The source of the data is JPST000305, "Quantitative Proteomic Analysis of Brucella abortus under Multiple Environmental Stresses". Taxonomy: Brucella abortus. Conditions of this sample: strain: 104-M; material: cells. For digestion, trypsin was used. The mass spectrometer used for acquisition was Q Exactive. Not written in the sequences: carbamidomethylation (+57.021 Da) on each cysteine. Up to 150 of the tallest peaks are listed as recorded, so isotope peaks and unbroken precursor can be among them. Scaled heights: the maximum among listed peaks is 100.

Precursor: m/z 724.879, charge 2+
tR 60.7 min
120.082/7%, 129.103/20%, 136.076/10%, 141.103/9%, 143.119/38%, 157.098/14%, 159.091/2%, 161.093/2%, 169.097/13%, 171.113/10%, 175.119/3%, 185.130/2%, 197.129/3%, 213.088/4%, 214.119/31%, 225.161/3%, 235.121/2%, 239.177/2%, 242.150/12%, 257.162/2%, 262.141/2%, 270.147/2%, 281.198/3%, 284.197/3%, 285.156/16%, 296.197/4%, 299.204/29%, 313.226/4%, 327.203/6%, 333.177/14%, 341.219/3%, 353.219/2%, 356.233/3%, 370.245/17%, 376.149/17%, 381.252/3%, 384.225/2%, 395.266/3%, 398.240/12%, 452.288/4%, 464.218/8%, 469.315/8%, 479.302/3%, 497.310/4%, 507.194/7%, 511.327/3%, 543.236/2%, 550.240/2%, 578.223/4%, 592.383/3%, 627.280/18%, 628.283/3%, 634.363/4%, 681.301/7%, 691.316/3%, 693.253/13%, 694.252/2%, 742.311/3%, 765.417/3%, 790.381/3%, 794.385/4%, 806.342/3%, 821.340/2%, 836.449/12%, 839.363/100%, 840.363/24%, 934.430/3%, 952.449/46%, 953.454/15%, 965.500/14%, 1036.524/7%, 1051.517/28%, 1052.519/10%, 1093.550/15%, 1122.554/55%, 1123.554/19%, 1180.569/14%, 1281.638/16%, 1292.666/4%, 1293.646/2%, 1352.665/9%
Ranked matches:
* GVGIAVLPDYMADK, confident, 99%
Mods: none; Matched intensity: 70%; Protein match: Transcriptional regulator, LysR family (BruAb1_1491, Q57C15); Residues: 239-252; Organism: Brucella abortus; Order taken from the database: G1-V2, D13-K14
Annotated peaks: a(2)+ = 129.103; immonium Y = 136.076; int GI-CO = 143.119; b(2)+ = 157.098; int GI = 171.113; int IA = 185.130; int PD = 213.088; b(3)+ = 214.119; int GIA = 242.150; y(2)+ = 262.141; int IAV = 284.197; b(4)+ = 327.203; y(3)+ = 333.177; int VGIA = 341.219; a(5)+ = 370.245; int PDY = 376.149; int AVLP = 381.252; b(5)+ = 398.240; y(4)+ = 464.218; a(6)+ = 469.315; b(6)-H2O+ = 479.302; b(6)+ = 497.310; int PDYM = 507.194; b(7)-H2O+ = 592.383; y(5)+ = 627.280; y(5)+ isotope = 628.283; int PDYMAD = 693.253; int PDYMAD isotope = 694.252; y(6)+ = 742.311; y(7)+ = 839.363; y(7)+ isotope = 840.363; y(8)-H2O+ = 934.430; y(8)+ = 952.449; y(8)+ isotope = 953.454; y(9)+ = 1051.517; y(9)+ isotope = 1052.519; y(10)+ = 1122.554; y(10)+ isotope = 1123.554; y(12)+ = 1292.666